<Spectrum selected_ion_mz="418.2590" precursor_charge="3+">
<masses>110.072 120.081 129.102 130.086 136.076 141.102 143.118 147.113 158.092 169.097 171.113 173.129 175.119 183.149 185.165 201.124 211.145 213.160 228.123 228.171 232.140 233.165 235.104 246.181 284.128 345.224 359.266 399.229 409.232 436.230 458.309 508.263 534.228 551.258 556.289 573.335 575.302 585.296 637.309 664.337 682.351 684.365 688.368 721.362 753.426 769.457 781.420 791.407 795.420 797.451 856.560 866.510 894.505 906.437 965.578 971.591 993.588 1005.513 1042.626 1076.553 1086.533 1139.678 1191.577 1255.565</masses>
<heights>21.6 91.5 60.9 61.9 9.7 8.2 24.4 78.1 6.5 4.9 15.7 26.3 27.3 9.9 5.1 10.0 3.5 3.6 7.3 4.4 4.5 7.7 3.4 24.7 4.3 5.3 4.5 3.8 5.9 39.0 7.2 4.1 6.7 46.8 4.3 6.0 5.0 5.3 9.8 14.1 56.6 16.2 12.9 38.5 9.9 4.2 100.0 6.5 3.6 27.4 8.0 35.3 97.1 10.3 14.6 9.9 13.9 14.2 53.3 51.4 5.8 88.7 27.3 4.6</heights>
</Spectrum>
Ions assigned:
129.102 y1-H2O+
130.086 y1-NH3+
147.113 y1+
183.149 a2+
211.145 b2+
228.171 y2-H2O+
246.181 y2+
359.266 y3+
682.351 int PADRIE
856.560 y7+
866.510 a8+
894.505 b8+
971.591 y8+
1042.626 y9+
1139.678 y10+
Putative peptide: LPADRIEVLVK (high)
Monoisotopic mass: 1251.7551 Da | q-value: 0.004 | Residues whose order the peaks leave open: R5-V8

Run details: The study covers Spodoptera frugiperda and Trichoplusia ni. The sample: strain: Sf21; material: cells; extract: tryptic peptides, high pH reversed-phase prefractionated; method: MaxQuant Andromeda peak list, HCD FTMS. Proteins were proteolysed with trypsin. Processing: isotope clusters collapsed and converted to charge 1; other peaks left as measured.